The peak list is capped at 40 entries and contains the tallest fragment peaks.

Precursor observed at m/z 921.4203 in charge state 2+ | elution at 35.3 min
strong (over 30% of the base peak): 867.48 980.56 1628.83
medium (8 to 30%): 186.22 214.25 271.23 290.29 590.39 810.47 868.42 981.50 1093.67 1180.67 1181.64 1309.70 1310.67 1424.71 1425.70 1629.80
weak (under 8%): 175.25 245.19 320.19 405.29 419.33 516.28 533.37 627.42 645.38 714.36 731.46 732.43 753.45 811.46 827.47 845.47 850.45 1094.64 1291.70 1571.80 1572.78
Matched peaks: y1 = 175.25, y2 = 290.29, y3 = 405.29, y5 = 590.39, y6 = 753.45, y7 = 810.47, y8 = 867.48, y9 = 980.56, y10 = 1093.67, y11 = 1180.67, y13 = 1424.71, y14 = 1571.80, y15 = 1628.83, b2 = 214.25, b3 = 271.23, y8-NH3 = 850.45, b6-NH3 = 645.38, b7-H2O = 731.46, b7-NH3 = 732.43, b8-NH3 = 845.47, a2 = 186.22, y12 or b13 = 1309.70, y7 isotope = 811.46, y8 isotope = 868.42, y9 isotope = 981.50, y10 isotope = 1094.64, y11 isotope = 1181.64, y13 isotope = 1425.70, y14 isotope = 1572.78, y15 isotope = 1629.80
Top hit: NVGFDESLIGGYGQDDR, near certain
Mods: none | Error: +1.8 ppm | Explained intensity: 93% | Bond coverage: 13 of 16 | Residues the ladder does not order: N1-V2, D5-E6, G13-Q14

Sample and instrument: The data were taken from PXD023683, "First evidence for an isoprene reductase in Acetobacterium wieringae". The sample: organism: enrichment culture (Acetobacterium wieringae and Comamonas sp.); material: cells; medium: H2/bicarbonate minimal medium; treatment: no isoprene; time: 10 days. Enzyme used for proteolysis: trypsin. Fragmentation was carried out by HCD, with Orbitrap Fusion Lumos as the instrument. Fragment m/z values are accurate only to about 0.5.